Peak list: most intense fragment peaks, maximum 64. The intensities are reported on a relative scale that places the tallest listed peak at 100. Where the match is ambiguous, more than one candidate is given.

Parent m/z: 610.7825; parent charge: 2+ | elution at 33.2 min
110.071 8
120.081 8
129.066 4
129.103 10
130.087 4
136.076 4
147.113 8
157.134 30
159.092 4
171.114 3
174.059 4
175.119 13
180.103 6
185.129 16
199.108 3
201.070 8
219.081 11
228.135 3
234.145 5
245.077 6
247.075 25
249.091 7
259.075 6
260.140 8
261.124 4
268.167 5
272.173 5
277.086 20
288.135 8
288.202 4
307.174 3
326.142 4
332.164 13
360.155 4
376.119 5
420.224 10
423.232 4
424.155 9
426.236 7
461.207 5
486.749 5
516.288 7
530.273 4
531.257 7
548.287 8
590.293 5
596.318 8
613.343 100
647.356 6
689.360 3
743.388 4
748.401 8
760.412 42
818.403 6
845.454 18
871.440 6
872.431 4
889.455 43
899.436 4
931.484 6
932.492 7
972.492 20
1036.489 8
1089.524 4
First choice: MDEPTVQWSK 99%
Mods: none | Elemental formula: C53H81N13O18S | Explained intensity: 23% | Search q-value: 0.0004
Fragment matches: 147.11 y1 | 234.15 y2 | 420.22 y3 | 548.29 y4 | 647.36 y5 | 748.40 y6 | 845.45 y7 | 423.23 y7++ | 1089.52 y9 | 247.08 b2 | 376.12 b3 | 129.10 y1-H2O | 130.09 y1-NH3 | 530.27 y4-H2O | 531.26 y4-NH3 | 219.08 a2 | 426.24 internal PTVQ | 159.09 imm. W

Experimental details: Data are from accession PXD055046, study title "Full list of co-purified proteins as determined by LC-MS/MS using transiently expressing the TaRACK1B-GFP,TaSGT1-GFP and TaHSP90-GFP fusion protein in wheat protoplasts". Organism(s): Triticum aestivum. Sample conditions: material: protoplasts; genotype: transient expression of TaSGT1-GFP; treatment: bait TaSGT1-GFP; time: 16 h after transfection; extract: immunoprecipitation eluate. The enzyme used for digestion was trypsin. Ions fragmented via HCD.